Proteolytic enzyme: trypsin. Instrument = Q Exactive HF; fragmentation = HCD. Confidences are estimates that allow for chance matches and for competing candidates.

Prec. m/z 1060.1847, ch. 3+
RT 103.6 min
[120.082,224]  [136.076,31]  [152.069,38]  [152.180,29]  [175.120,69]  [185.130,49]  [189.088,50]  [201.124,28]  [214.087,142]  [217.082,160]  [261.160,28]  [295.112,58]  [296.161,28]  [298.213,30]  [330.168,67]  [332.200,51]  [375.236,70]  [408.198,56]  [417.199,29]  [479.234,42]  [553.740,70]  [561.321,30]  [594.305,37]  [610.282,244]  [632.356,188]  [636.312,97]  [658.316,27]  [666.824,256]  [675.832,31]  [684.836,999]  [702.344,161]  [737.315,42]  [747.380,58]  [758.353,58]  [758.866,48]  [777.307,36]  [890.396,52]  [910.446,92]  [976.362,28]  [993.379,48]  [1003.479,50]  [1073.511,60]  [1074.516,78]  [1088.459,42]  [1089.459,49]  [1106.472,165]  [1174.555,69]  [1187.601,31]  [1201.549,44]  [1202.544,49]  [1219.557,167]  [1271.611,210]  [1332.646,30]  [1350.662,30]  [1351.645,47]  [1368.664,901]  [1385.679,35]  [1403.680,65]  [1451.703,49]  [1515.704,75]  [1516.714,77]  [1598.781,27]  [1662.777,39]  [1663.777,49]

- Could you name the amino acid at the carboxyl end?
  R, that is, arginine.

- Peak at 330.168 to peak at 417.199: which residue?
  The interval measures 87.031 and matches serine (S), residue mass 87.032.

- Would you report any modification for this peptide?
  Modified: yes (oxidation on M7 and oxidation on M16).

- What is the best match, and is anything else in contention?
  * SELSGNM[Oxidation]EELILALFM[Oxidation]PPTYYDAWSLR	99%

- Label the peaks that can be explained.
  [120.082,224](immonium F)  [136.076,31](immonium Y)  [152.069,38](unassigned)  [152.180,29](unassigned)  [175.120,69](y1)  [185.130,49](internal LA)  [189.088,50](a2)  [201.124,28](internal LS)  [214.087,142](unassigned)  [217.082,160](b2)  [261.160,28](internal LF)  [295.112,58](internal FM[Oxidation])  [296.161,28](internal PPT)  [298.213,30](internal ILA)  [330.168,67](b3)  [332.200,51](internal ALF)  [375.236,70](y3)  [408.198,56](internal LFM[Oxidation])  [417.199,29](b4)  [479.234,42](internal ALFM[Oxidation])  [553.740,70](unassigned)  [561.321,30](y4)  [594.305,37](unassigned)  [610.282,244](unassigned)  [632.356,188](y5)  [636.312,97](y10^2+)  [658.316,27](unassigned)  [666.824,256](unassigned)  [675.832,31](y11-H2O^2+)  [684.836,999](y11^2+)  [702.344,161](unassigned)  [737.315,42](internal PPTYYD)  [747.380,58](y6)  [758.353,58](y12^2+)  [758.866,48](unassigned)  [777.307,36](unassigned)  [890.396,52](unassigned)  [910.446,92](y7)  [976.362,28](b9-NH3)  [993.379,48](b9)  [1003.479,50](unassigned)  [1073.511,60](y8)  [1074.516,78](y8 isotope)  [1088.459,42](b10-H2O)  [1089.459,49](b10-H2O isotope)  [1106.472,165](b10)  [1174.555,69](y9)  [1187.601,31](unassigned)  [1201.549,44](b11-H2O)  [1202.544,49](b11-H2O isotope)  [1219.557,167](b11)  [1271.611,210](y10)  [1332.646,30](b12)  [1350.662,30](y11-H2O)  [1351.645,47](y11-NH3)  [1368.664,901](y11)  [1385.679,35](b13-H2O)  [1403.680,65](b13)  [1451.703,49](y12-CH4SO)  [1515.704,75](y12)  [1516.714,77](y12 isotope)  [1598.781,27](y13-CH4SO)  [1662.777,39](y13)  [1663.777,49](y13 isotope)

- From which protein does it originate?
  Annexin A7 (ANXA7, P20073), residues 241 to 267.